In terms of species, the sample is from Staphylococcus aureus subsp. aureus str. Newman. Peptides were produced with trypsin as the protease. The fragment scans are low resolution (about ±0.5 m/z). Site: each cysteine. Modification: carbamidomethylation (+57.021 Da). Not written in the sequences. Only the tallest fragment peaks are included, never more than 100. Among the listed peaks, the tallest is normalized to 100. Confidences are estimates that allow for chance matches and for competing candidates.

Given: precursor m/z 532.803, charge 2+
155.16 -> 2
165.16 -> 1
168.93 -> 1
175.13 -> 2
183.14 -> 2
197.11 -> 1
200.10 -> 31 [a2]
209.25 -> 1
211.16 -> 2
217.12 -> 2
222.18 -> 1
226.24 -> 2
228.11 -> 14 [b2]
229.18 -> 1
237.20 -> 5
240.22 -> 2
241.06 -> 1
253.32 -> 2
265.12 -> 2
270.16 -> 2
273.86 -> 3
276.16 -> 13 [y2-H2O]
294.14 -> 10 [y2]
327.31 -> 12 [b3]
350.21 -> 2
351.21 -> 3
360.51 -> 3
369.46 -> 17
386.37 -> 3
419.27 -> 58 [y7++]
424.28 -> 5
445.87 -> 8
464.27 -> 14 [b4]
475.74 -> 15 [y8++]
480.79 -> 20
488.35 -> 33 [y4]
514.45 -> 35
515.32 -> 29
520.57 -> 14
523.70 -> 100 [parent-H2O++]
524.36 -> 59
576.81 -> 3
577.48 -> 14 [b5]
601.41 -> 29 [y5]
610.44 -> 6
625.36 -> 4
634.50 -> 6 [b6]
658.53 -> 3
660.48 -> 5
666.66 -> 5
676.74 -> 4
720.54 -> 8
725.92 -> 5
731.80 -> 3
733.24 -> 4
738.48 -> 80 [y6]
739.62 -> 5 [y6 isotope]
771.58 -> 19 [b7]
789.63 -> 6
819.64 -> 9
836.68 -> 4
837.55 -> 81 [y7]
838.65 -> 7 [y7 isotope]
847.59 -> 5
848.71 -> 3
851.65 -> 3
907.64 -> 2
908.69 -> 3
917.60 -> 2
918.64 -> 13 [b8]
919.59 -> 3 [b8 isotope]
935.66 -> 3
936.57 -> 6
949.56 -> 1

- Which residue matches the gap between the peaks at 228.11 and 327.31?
  Observed 99.20, residue mass 99.07, matched to valine (V).

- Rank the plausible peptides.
  NIVHIGHFK, 0.99

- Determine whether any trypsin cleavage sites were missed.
  No, none.